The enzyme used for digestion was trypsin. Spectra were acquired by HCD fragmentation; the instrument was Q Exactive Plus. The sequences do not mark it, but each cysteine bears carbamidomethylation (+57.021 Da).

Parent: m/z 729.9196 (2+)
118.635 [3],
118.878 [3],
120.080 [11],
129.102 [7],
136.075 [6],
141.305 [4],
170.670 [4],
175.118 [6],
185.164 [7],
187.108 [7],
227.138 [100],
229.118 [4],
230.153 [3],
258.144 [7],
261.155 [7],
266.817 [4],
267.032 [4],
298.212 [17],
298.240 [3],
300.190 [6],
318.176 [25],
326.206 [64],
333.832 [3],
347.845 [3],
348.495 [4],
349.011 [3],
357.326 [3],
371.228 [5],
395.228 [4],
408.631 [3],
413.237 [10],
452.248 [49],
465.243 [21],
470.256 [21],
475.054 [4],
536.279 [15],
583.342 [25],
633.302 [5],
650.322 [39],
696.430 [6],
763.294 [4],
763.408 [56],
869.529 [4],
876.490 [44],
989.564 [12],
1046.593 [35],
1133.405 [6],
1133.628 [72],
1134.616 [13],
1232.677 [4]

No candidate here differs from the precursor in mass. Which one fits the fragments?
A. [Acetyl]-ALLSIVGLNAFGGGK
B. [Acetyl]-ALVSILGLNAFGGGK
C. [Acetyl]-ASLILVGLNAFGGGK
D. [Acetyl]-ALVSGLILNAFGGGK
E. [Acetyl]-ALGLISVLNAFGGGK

D; [Acetyl]-ALVSGLILNAFGGGK. How many b and y ions does each candidate match? 9 for A, 13 for B, 7 for C, 16 for D and 9 for E.

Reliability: 0.99
Fragment assignments: 120.080: imm F, 129.102: y1-H2O, 187.108: y2-NH3, 227.138: b2, 258.144: internal SGL, 261.155: y3, 298.212: a3, 300.190: internal LVS, 318.176: y4, 326.206: b3, 371.228: internal SGLI, 395.228: b4-H2O, 413.237: b4, 452.248: b5-H2O, 465.243: y5, 470.256: b5, 536.279: y6, 583.342: b6, 633.302: y7-NH3, 650.322: y7, 696.430: b7, 763.408: y8, 876.490: y9, 989.564: y10, 1046.593: y11, 1133.628: y12